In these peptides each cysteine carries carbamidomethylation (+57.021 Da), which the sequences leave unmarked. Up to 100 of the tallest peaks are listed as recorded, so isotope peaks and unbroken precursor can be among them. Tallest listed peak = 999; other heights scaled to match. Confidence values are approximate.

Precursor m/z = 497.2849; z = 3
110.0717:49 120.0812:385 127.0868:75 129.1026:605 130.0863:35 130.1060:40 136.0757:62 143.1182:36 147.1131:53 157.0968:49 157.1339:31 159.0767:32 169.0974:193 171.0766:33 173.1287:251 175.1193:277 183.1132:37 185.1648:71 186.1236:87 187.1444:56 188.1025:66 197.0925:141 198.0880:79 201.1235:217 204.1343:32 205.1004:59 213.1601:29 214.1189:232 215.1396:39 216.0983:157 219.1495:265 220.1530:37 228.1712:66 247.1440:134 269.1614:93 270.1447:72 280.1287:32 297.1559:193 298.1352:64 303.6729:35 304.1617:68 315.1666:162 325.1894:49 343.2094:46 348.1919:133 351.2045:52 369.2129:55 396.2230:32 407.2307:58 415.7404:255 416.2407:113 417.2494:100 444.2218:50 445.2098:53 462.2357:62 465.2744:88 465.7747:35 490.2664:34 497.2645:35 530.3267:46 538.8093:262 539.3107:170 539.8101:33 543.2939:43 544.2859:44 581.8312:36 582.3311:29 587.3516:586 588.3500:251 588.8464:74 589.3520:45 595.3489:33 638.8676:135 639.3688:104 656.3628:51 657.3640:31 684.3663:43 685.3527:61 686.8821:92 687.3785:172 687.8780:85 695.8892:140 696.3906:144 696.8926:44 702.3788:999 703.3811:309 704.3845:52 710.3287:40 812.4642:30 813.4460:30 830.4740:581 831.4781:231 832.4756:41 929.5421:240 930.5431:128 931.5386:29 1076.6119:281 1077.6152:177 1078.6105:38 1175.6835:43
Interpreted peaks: 175.1193 -> y1 | 304.1617 -> y2 | 417.2494 -> y3 | 530.3267 -> y4 | 587.3516 -> y5 | 702.3788 -> y6 | 830.4740 -> y7 | 415.7404 -> y7++ | 929.5421 -> y8 | 465.2744 -> y8++ | 1076.6119 -> y9 | 538.8093 -> y9++ | 1175.6835 -> y10 | 638.8676 -> y11++ | 695.8892 -> y12++ | 214.1189 -> b2 | 315.1666 -> b3 | 684.3663 -> y6-H2O | 685.3527 -> y6-NH3 | 812.4642 -> y7-H2O | 813.4460 -> y7-NH3 | 407.2307 -> y7-NH3++ | 686.8821 -> y12-H2O++ | 687.3785 -> y12-NH3++ | 197.0925 -> b2-NH3 | 297.1559 -> b3-H2O | 396.2230 -> b4-H2O | 543.2939 -> b5-H2O | 186.1236 -> a2 | 173.1287 -> internal TV-CO | 183.1132 -> internal TV-H2O | 188.1025 -> internal NT-CO | 198.0880 -> internal NT-H2O | 201.1235 -> internal TV | 216.0983 -> internal NT | 219.1495 -> internal VF-CO | 228.1712 -> internal VK | 247.1440 -> internal VF | 348.1919 -> internal TVF | 462.2357 -> internal NTVF | 490.2664 -> internal FVKD | 120.0812 -> imm(F) | 220.1530 -> internal VF-CO isotope | 416.2407 -> y7++ isotope | 465.7747 -> y8++ isotope | 539.3107 -> y9++ isotope | 539.8101 -> y9++ 2nd isotope | 588.3500 -> y5 isotope | 589.3520 -> y5 2nd isotope | 639.3688 -> y11++ isotope | 687.8780 -> y12-NH3++ isotope | 696.3906 -> y12++ isotope | 696.8926 -> y12++ 2nd isotope | 703.3811 -> y6 isotope | 704.3845 -> y6 2nd isotope | 831.4781 -> y7 isotope | 832.4756 -> y7 2nd isotope | 930.5431 -> y8 isotope | 931.5386 -> y8 2nd isotope | 1077.6152 -> y9 isotope | 1078.6105 -> y9 2nd isotope
Candidate: VNTVFVKDGLLER
Conf.: confident, 99%
Mass error: +1.9 ppm | Backbone bonds with an ion: 12 of 12 | Observed mass: 1488.833 Da

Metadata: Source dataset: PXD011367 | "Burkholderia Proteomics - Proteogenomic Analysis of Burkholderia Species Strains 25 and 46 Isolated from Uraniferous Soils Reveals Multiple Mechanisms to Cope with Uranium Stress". The sample comes from Burkholderia sp. H5.7(2011). Experimental condition: strain: SRS-46; genome: SAMN08567954; material: cells; treatment: untreated (no uranium); dose: 0 µM uranium; time: 1 day; medium: 4 M medium with 0.04% yeast extract. Proteolysis was carried out with trypsin. Which instrument? Q Exactive.